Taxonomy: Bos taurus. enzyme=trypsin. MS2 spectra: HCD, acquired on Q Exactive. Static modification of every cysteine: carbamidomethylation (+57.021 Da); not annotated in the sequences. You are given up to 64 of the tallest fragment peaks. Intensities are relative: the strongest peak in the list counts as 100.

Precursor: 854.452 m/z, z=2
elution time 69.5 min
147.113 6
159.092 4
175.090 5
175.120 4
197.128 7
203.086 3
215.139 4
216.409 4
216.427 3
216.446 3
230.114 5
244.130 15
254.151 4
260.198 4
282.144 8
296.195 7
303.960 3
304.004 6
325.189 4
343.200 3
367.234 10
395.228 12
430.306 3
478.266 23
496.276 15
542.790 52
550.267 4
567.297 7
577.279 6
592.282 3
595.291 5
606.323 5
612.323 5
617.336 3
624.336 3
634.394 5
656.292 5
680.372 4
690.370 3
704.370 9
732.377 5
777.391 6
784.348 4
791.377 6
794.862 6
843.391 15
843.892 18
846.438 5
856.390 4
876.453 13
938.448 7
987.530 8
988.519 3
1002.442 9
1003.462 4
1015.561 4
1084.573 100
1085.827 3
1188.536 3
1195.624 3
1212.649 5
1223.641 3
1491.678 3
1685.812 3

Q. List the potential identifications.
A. [-17.0265]-QAVLTQPPSVSGSLGQR (confident, 99%)

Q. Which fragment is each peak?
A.
ion	m/z
y1	175.120
int. LT-H2O	197.128
int. LT	215.139
int. TQ	230.114
int. VSG	244.130
a3	254.151
b3	282.144
int. LTQ-H2O	325.189
int. LTQ	343.200
a4	367.234
b4	395.228
b5-H2O	478.266
b5	496.276
y11++	542.790
b6-H2O	606.323
y6	617.336
b6	624.336
y7	704.370
y10	987.530
y11	1084.573
y12	1212.649

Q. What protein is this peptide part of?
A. Ig-like domain-containing protein (A5PK72), residues 20 to 36 (shared; other genes: 4).